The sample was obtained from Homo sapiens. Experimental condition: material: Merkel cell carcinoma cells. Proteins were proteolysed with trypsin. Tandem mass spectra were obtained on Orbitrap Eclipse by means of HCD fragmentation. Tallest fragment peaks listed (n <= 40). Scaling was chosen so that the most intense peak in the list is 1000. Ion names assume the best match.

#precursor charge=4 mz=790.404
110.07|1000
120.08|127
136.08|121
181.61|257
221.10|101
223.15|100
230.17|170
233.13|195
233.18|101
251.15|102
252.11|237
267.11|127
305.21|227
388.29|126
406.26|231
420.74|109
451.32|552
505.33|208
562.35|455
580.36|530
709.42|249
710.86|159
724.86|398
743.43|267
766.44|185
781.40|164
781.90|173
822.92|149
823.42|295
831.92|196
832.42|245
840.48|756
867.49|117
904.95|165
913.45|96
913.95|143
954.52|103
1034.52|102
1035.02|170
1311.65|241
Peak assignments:
  451.32 y1 +K(tmtpro)
  580.36 y2 +E
  743.43 y3 +Y
  840.48 y4 +P
  420.74 y4++
  954.52 y5 +N
  406.26 b1 +(tmtpro)-T
  505.33 b2 +V
  562.35 b3 +G
  709.42 b4 +F
  766.44 b5 +G
  867.49 b6 +T
  1311.65 b10
  724.86 b11++ +H
  781.40 b12++ +I
  831.92 b13++ +T
  913.45 b14++ +Y
  1034.52 b16++ +LE
  822.92 b13-H2O++
  223.15 int HI-CO
  251.15 int HI
  252.11 int HN
  267.11 int EH
  110.07 imm H
  120.08 imm F
  136.08 imm Y
  305.21 intact tag
  781.90 b12++ 13C
  823.42 b13-H2O++ 13C
  832.42 b13++ 13C
  913.95 b14++ 13C
  1035.02 b16++ 13C
Proposed sequence: (tmtpro)-TVGFGTNNSEHITYLEHNPYEK(tmtpro)
Estimated probability: 99%
Next best: n/a
PTMs: a TMTpro tag on the N-terminus and a TMTpro tag on K22
Calculated monoisotopic mass: 3157.5966 Da
Protein match: Cell division cycle 5-like protein (CDC5L, Q99459)
Protein's organism: Homo sapiens
Observed mass: 3157.587 Da
Order not fixed by the main ion series: N7-E10, L15-E16